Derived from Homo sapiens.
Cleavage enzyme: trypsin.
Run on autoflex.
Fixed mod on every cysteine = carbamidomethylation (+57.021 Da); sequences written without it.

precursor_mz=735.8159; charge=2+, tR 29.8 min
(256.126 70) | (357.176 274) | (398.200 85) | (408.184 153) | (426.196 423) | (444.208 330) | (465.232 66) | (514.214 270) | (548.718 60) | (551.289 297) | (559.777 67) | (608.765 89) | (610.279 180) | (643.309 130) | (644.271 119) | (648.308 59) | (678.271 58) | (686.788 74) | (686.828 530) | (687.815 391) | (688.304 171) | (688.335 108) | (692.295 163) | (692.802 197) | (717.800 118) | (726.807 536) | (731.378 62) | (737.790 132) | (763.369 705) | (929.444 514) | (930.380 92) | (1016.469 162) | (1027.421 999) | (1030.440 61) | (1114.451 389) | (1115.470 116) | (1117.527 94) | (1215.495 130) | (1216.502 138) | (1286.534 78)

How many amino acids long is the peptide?
Residue count: 14.

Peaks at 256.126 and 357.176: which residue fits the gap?
Observed 101.050, residue mass 101.048, matched to threonine (T).

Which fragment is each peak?
y5 551.289
y7 +PD 763.369
y8 +S(+79.97) 930.380
y9 +P 1027.421
y9++ 514.214
y10 +S 1114.451
y11 +T 1215.495
y12 +A 1286.534
y13++ +P 692.295
b3 +SPA 256.126
b4 +T 357.176
b5 +S 444.208
y6-H2O 648.308
y9-H3PO4 929.444
y9-H3PO4++ 465.232
y10-H3PO4 1016.469
y10-H2O++ 548.718
y11-H3PO4 1117.527
y13-H3PO4++ 643.309
b5-H2O 426.196
b7-H3PO4 610.279
precursor-H3PO4++ 686.828
precursor-H2O++ 726.807
y13++ isotope 692.802
y11 isotope 1216.502

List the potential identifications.
SPATSPS(+79.97)PDSAAFR - 99%

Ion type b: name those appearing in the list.
b3, b4 and b5.

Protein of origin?
Tensin-1 (TNS1, Q9HBL0), residues 1469 to 1482.

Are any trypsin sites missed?
None.

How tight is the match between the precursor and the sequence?
Calculation gives m/z 735.8167, hence an error of -1.0 ppm.